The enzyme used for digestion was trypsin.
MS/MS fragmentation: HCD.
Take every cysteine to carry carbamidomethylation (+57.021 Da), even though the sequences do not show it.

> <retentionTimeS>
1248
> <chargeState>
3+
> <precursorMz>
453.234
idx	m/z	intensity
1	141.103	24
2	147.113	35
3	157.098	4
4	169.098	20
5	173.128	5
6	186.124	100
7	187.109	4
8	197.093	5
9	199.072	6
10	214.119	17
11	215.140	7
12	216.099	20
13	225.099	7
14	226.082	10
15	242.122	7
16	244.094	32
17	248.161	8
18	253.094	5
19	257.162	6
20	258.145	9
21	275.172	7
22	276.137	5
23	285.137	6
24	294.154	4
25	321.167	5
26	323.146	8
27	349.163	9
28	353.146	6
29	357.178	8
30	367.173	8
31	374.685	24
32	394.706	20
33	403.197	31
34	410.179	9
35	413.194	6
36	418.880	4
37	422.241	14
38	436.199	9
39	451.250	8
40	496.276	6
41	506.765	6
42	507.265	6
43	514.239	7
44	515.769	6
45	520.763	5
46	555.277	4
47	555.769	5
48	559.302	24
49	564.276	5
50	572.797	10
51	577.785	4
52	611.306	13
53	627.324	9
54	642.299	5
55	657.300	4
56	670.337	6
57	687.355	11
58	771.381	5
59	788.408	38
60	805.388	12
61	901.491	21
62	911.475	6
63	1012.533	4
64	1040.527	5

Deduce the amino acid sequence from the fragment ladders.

Precursor at m/z 453.234 and 3+, hence neutral mass 1356.680 Da.

With water plus a proton (19.018) as the starting point, the y ladder from the C-terminus reads:
y1 147.113: +128.095 = K
y2 275.172: +128.059 = Q
y3 422.241: +147.069 = F
y4 559.302: +137.061 = H
y5 687.355: +128.053 = Q
y6 788.408: +101.053 = T
y7 901.491: +113.083 = L/I
From: last y ion; to: whole peptide (MH+); difference: 456.20 = residues not identified by this step

Partial sequence: <gap 456.20>LTQHFQK. Leu and Ile weigh the same, so both are written L.

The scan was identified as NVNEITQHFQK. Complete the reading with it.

456.20: NVNE, 456.197 by calculation
Peptide mass: 1356.679 Da (calculated).

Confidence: 99%
Annotated peaks: [(147.113, "y1"), (275.172, "y2"), (422.241, "y3"), (559.302, "y4"), (687.355, "y5"), (788.408, "y6"), (394.706, "y6++"), (901.491, "y7"), (451.250, "y7++"), (515.769, "y8++"), (572.797, "y9++"), (214.119, "b2"), (257.162, "y2-H2O"), (258.145, "y2-NH3"), (670.337, "y5-NH3"), (771.381, "y6-NH3"), (1012.533, "y8-H2O"), (506.765, "y8-H2O++"), (564.276, "y9-NH3++"), (197.093, "b2-NH3"), (186.124, "a2"), (215.140, "int. IT"), (216.099, "int. NE-CO"), (226.082, "int. NE-H2O"), (244.094, "int. NE"), (276.137, "int. FQ"), (285.137, "int. HF"), (349.163, "int. TQH-H2O"), (357.178, "int. NEI"), (367.173, "int. TQH"), (413.194, "int. QHF"), (514.239, "int. TQHF"), (507.265, "y8-H2O++ M+1")]